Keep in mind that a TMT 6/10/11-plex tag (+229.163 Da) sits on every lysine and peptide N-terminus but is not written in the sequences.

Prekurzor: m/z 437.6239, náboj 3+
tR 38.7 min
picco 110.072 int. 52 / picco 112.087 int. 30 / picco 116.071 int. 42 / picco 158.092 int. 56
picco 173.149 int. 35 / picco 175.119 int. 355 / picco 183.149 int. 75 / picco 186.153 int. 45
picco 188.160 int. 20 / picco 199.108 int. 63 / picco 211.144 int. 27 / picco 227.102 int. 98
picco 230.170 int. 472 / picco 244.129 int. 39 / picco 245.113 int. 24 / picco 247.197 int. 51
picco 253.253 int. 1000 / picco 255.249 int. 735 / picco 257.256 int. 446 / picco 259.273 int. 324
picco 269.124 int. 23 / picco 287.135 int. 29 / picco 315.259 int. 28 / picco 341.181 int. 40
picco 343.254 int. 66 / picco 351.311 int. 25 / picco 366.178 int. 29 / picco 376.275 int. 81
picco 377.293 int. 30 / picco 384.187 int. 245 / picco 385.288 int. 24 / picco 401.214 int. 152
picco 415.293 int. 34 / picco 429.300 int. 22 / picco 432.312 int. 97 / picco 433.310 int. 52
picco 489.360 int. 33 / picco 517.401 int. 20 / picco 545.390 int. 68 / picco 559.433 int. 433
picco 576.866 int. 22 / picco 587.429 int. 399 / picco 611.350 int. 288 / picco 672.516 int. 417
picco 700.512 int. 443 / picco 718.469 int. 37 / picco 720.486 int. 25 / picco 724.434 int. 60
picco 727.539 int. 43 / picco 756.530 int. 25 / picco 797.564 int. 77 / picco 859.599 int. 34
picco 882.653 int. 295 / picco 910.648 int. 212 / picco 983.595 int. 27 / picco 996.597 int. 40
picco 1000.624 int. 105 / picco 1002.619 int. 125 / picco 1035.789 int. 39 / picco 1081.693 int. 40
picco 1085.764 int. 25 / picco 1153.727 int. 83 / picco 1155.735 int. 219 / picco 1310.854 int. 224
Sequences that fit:
1) KIPIPER 99%
Modifications: only the fixed ones | Monoisotopic mass: 1309.8488 Da | Precursor mass error: +0.9 ppm | Bond coverage: 5 of 6 | Order not fixed by the main ion series: P5-E6
Ions assigned: 112.087 -> imm. R-NH3, 158.092 -> y1-NH3, 175.119 -> y1, 230.170 -> intact tag, 287.135 -> y2-NH3, 384.187 -> y3-NH3, 401.214 -> y3, 559.433 -> a1, 587.429 -> b1, 611.350 -> y5, 672.516 -> a2, 700.512 -> b2, 724.434 -> y6, 797.564 -> b3, 882.653 -> a4, 910.648 -> b4, 1310.854 -> parent

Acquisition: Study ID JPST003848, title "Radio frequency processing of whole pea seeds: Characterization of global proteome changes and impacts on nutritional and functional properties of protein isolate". Taxonomy: Lathyrus oleraceus subsp. oleraceus. Sample conditions: material: seed protein isolate. Protease: trypsin. Source instrument: Q Exactive.